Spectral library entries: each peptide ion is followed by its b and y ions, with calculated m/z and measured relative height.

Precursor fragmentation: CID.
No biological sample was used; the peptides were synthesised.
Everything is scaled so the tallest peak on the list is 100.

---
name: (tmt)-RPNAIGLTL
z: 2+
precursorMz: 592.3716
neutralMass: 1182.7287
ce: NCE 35
MZ: [233.150, 334.706, 386.271, 391.248, 419.758, 476.301, 483.324, 516.339, 526.824, 597.367, 668.404, 781.488, 798.472, 838.510, 951.594, 1052.641]
I: [16, 9, 13, 10, 50, 48, 5, 1, 100, 3, 8, 17, 6, 21, 29, 2]
ann: ["y2", "b4^2", "b1", "b5^2", "b6^2", "b7^2", "b2", "y5", "b8^2", "b3", "b4", "b5", "y8", "b6", "b7", "b8"]

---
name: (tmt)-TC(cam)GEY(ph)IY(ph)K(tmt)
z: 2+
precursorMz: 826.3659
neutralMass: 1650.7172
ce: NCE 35
MZ: [331.218, 376.276, 488.213, 491.249, 548.270, 619.305, 661.261, 677.313, 732.389, 920.342, 975.419, 1033.426, 1161.483, 1276.456, 1321.514]
I: [38, 56, 1, 65, 28, 33, 8, 91, 68, 41, 85, 31, 100, 28, 4]
ann: ["b1", "y1", "y4^2", "b2", "b3", "y2", "y7^2", "b4", "y3", "b5", "y4", "b6", "y6", "b7", "y7"]

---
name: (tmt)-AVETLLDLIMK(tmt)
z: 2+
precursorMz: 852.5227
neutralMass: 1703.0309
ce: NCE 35
MZ: [301.207, 376.276, 400.276, 481.301, 507.316, 529.318, 588.367, 620.400, 630.366, 652.888, 733.484, 743.450, 856.534, 961.595, 971.561, 1074.679, 1084.645, 1175.727, 1197.729, 1304.770, 1328.770, 1403.838]
I: [10, 88, 29, 5, 32, 32, 2, 22, 29, 10, 100, 41, 5, 32, 61, 10, 29, 32, 20, 15, 27, 15]
ann: ["b1", "y1", "b2", "y6^2", "y2", "b3", "y8^2", "y3", "b4", "y9^2", "y4", "b5", "b6", "y6", "b7", "y7", "b8", "y8", "b9", "y9", "b10", "y10"]

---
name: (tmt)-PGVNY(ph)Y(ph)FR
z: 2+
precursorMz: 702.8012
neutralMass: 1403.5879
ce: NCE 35
MZ: [322.187, 327.223, 384.244, 404.627, 483.313, 511.183, 539.693, 565.217, 597.356, 808.247, 840.385, 922.290, 1021.358, 1078.380, 1083.415, 1230.484]
I: [9, 2, 60, 2, 100, 4, 8, 16, 54, 34, 38, 76, 44, 38, 32, 95]
ann: ["y2", "b1", "b2", "y4^2", "b3", "y6^2", "y7^2", "y3", "b4", "y4", "b5", "y5", "y6", "y7", "b6", "b7"]

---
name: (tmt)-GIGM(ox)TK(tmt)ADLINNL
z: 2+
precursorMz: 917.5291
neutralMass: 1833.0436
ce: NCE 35
MZ: [287.192, 400.276, 457.297, 473.272, 531.823, 567.341, 586.356, 604.333, 615.866, 624.855, 681.397, 689.384, 701.383, 705.380, 717.895, 737.939, 772.420, 774.437, 794.960, 851.982, 1062.638, 1129.678, 1133.675, 1230.725, 1248.702, 1361.786, 1434.782, 1474.870]
I: [3, 10, 7, 3, 3, 7, 13, 3, 7, 87, 27, 7, 27, 7, 47, 30, 7, 7, 50, 100, 7, 7, 3, 7, 13, 3, 7, 3]
ann: ["b1", "b2", "b3", "y4", "b6^2", "b7^2", "y5", "b4", "y9^2", "b8^2", "b9^2", "y10^2", "y6", "b5", "y11^2", "b10^2", "y7", "y12^2", "b11^2", "b12^2", "b6", "y8", "b7", "y9", "b8", "b9", "y11", "b10"]

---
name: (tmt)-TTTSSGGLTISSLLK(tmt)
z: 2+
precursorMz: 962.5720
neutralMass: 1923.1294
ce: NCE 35
MZ: [331.218, 376.276, 432.266, 489.360, 533.313, 552.365, 580.876, 602.444, 620.345, 689.476, 696.419, 707.377, 764.399, 776.508, 797.467, 821.420, 889.592, 934.504, 990.640, 1035.552, 1103.724, 1148.636, 1160.745, 1217.767, 1235.668, 1304.799, 1322.700, 1391.831, 1435.784, 1492.878, 1548.868, 1593.926]
I: [11, 82, 16, 55, 29, 3, 3, 37, 34, 42, 3, 34, 26, 100, 5, 34, 42, 84, 66, 53, 11, 39, 26, 53, 29, 58, 16, 47, 32, 29, 82, 34]
ann: ["b1", "y1", "b2", "y2", "b3", "y8^2", "y9^2", "y3", "b4", "y4", "y12^2", "b5", "b6", "y5", "y14^2", "b7", "y6", "b8", "y7", "b9", "y8", "b10", "y9", "y10", "b11", "y11", "b12", "y12", "b13", "y13", "b14", "y14"]

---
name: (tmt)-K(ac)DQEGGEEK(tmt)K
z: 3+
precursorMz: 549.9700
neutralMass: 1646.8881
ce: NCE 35
MZ: [252.689, 258.155, 317.210, 322.184, 381.732, 386.706, 400.276, 410.242, 415.216, 438.753, 443.727, 503.274, 504.371, 508.248, 515.303, 567.304, 572.770, 624.817, 633.413, 643.361, 751.399, 762.456, 772.404, 819.477, 829.425, 876.499, 886.447, 1005.541, 1015.489, 1144.532]
I: [8, 3, 5, 4, 5, 6, 10, 16, 7, 100, 5, 10, 30, 5, 64, 23, 1, 6, 18, 22, 49, 6, 49, 6, 13, 11, 9, 2, 10, 8]
ann: ["y2^2", "b2^2", "y3^2", "b3^2", "y4^2", "b4^2", "b1", "y5^2", "b5^2", "y6^2", "b6^2", "y7^2", "y2", "b7^2", "b2", "y8^2", "b8^2", "y9^2", "y3", "b3", "b9^2", "y4", "b4", "y5", "b5", "y6", "b6", "y7", "b7", "b8"]

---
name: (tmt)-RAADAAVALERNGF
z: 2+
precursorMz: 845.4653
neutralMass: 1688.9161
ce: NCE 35
MZ: [386.271, 442.761, 457.308, 478.280, 493.252, 528.346, 534.822, 599.343, 622.294, 643.372, 677.394, 714.410, 734.415, 735.378, 762.926, 785.447, 806.416, 884.515, 905.484, 955.552, 976.521, 1047.558, 1068.636, 1162.585, 1197.679, 1233.622, 1304.659]
I: [5, 2, 1, 3, 11, 5, 2, 4, 1, 81, 7, 3, 6, 3, 13, 4, 6, 5, 2, 5, 3, 100, 4, 3, 12, 3, 10]
ann: ["b1", "b7^2", "b2", "b8^2", "y4", "b3", "b9^2", "b10^2", "y5", "b4", "b11^2", "b5", "b12^2", "y6", "b13^2", "b6", "y7", "b7", "y8", "b8", "y9", "y10", "b9", "y11", "b10", "y12", "y13"]

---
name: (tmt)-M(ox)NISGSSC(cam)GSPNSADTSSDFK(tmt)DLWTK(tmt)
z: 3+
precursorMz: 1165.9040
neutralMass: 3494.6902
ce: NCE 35
MZ: [376.276, 377.206, 477.323, 604.333, 624.889, 663.403, 691.365, 698.424, 748.386, 755.937, 776.487, 799.453, 835.418, 842.969, 891.514, 893.493, 922.450, 951.006, 986.525, 1030.041, 1082.481, 1135.589, 1139.502, 1207.616, 1226.534, 1303.099, 1331.147, 1360.613, 1374.663, 1395.840, 1403.174, 1417.155, 1446.690, 1503.232, 1510.867, 1560.718, 1597.899, 1710.726]
I: [17, 11, 17, 33, 33, 17, 6, 100, 6, 11, 44, 11, 61, 6, 17, 78, 6, 11, 6, 17, 11, 56, 17, 11, 17, 11, 17, 50, 11, 22, 17, 17, 11, 6, 11, 28, 11, 28]
ann: ["y1", "b1", "y2", "b3", "y6^2", "y3", "b4", "y7^2", "b5", "y8^2", "y4", "y9^2", "b6", "y10^2", "y5", "y11^2", "b7", "y12^2", "y13^2", "y14^2", "b8", "y16^2", "b9", "y18^2", "b10", "b21^2", "y20^2", "b22^2", "y21^2", "y7", "y22^2", "b23^2", "y23^2", "y24^2", "y8", "b25^2", "y9", "b15"]

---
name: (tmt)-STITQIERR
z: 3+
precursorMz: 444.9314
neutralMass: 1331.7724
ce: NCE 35
MZ: [166.114, 175.119, 230.635, 287.177, 317.202, 331.220, 351.206, 401.730, 418.250, 458.272, 460.263, 508.796, 531.334, 573.347, 579.838, 632.382, 701.405, 760.440, 802.453, 873.524, 1002.567]
I: [100, 31, 11, 7, 6, 10, 6, 12, 38, 3, 12, 5, 57, 13, 53, 19, 2, 24, 1, 6, 52]
ann: ["y2^2", "y1", "y3^2", "y4^2", "b1", "y2", "y5^2", "y6^2", "b2", "y7^2", "y3", "y8^2", "b3", "y4", "b8^2", "b4", "y5", "b5", "y6", "b6", "b7"]

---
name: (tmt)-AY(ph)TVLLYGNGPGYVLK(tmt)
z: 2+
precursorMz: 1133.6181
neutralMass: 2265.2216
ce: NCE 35
MZ: [376.276, 489.360, 544.237, 588.428, 645.285, 705.403, 744.353, 751.492, 808.513, 811.479, 857.437, 862.003, 905.566, 962.587, 970.521, 983.518, 1076.630, 1133.652, 1190.606, 1296.715, 1304.649, 1361.670, 1409.799, 1458.723, 1515.745, 1522.883, 1621.952, 1678.808, 1722.999, 1777.876, 1890.960, 1966.029]
I: [28, 20, 9, 16, 9, 1, 34, 9, 4, 2, 75, 2, 33, 49, 100, 4, 61, 5, 11, 74, 28, 19, 37, 2, 4, 25, 5, 7, 4, 10, 17, 2]
ann: ["y1", "y2", "b2", "y3", "b3", "y11^2", "b4", "y4", "y5", "y13^2", "b5", "y14^2", "y6", "y7", "b6", "y15^2", "y8", "y9", "b8", "y10", "b9", "b10", "y11", "b11", "b12", "y12", "y13", "b13", "y14", "b14", "b15", "y15"]

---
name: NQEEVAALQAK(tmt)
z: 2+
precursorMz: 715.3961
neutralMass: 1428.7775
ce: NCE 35
MZ: [243.109, 372.151, 376.276, 415.768, 447.313, 501.194, 529.824, 575.371, 594.345, 600.262, 658.375, 671.299, 688.456, 742.337, 759.493, 830.530, 855.421, 929.598, 983.479, 1054.516, 1058.641, 1187.683]
I: [4, 4, 72, 1, 87, 13, 1, 100, 7, 23, 9, 43, 62, 28, 78, 46, 62, 16, 38, 45, 9, 9]
ann: ["b2", "b3", "y1", "y6^2", "y2", "b4", "y8^2", "y3", "y9^2", "b5", "y10^2", "b6", "y4", "b7", "y5", "y6", "b8", "y7", "b9", "b10", "y8", "y9"]

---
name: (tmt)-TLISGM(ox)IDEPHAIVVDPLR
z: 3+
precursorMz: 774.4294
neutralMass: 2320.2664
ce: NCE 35
MZ: [385.256, 444.302, 500.283, 510.303, 557.386, 558.830, 599.351, 623.351, 644.418, 698.420, 701.440, 720.374, 737.407, 755.892, 811.504, 812.434, 848.475, 861.969, 882.541, 911.503, 939.493, 961.559, 969.016, 1017.543, 1019.600, 1076.586, 1116.652, 1205.629]
I: [65, 2, 3, 8, 8, 11, 5, 6, 3, 12, 6, 17, 5, 21, 11, 35, 6, 8, 12, 6, 3, 5, 100, 2, 3, 12, 6, 14]
ann: ["y3", "b2", "y4", "y9^2", "b3", "y10^2", "y5", "y11^2", "b4", "y6", "b5", "b11^2", "y13^2", "b12^2", "y7", "b13^2", "b6", "b14^2", "y8", "b15^2", "y17^2", "b7", "b16^2", "b17^2", "y9", "b8", "y10", "b9"]

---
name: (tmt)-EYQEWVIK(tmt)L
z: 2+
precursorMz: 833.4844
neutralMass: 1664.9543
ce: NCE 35
MZ: [359.213, 489.360, 522.276, 602.444, 650.335, 701.512, 767.937, 779.377, 887.592, 965.457, 1016.634, 1064.525, 1144.693, 1177.609, 1307.756]
I: [12, 24, 9, 27, 13, 17, 100, 31, 23, 22, 11, 27, 10, 23, 15]
ann: ["b1", "y2", "b2", "y3", "b3", "y4", "b8^2", "b4", "y5", "b5", "y6", "b6", "y7", "b7", "y8"]